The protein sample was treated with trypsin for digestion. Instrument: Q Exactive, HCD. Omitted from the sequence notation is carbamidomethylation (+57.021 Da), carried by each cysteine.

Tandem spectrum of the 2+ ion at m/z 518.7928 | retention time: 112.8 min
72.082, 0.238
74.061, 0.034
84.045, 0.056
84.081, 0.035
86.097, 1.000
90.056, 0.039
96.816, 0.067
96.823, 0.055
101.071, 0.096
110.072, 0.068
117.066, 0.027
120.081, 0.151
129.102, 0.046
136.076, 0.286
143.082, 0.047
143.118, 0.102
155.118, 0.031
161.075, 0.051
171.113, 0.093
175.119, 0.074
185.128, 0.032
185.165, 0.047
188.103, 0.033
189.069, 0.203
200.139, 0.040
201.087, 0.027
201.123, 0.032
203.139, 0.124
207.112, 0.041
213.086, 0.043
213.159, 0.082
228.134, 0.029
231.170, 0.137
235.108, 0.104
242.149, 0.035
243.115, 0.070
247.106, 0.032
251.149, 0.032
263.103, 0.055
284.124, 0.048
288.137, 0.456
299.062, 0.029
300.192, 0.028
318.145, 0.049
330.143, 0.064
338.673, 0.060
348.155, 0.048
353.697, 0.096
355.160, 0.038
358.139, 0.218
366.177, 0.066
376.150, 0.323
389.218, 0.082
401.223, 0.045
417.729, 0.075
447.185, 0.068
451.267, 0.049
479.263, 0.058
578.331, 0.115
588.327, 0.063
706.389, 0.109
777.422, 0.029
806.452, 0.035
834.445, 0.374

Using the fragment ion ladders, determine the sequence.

Neutral mass 1035.571 Da (precursor m/z 518.7928, 2+).

b series read N-terminus first; origin at a proton (1.007):
b2 251.149: +250.142 = perhaps H + L/I (order unknown)
b3 366.177: +115.028 = D
b4 479.263: +113.086 = L/I
b5 578.331: +99.068 = V
b6 706.389: +128.058 = Q
b7 777.422: +71.033 = A
b8 834.445: +57.023 = G
Beyond the last b ion, up to the whole peptide (MH+, less water): 184.12 = perhaps A + L/I (order unknown)

What the steps support is {250.142}DLVQAG{184.12}; they leave the rest open. Any L could be I.

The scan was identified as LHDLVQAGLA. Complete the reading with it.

250.142: LH, 250.143 by calculation
184.12: LA, 184.121 by calculation
Peptide mass: 1035.571 Da (calculated).

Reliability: confident, 99%
Explained peaks:
86.097,L/I immonium
834.445,b8
72.082,V immonium
203.139,y2
578.331,b5
706.389,b6
101.071,Q immonium
353.697,b6(2+)
389.218,b7(2+)
417.729,b8(2+)
110.072,H immonium
366.177,b3
479.263,b4
84.045,Q-NH3 immonium
451.267,a4
90.056,y1
242.149,y3-H2O
806.452,a8
251.149,b2
185.128,y2-H2O
777.422,b7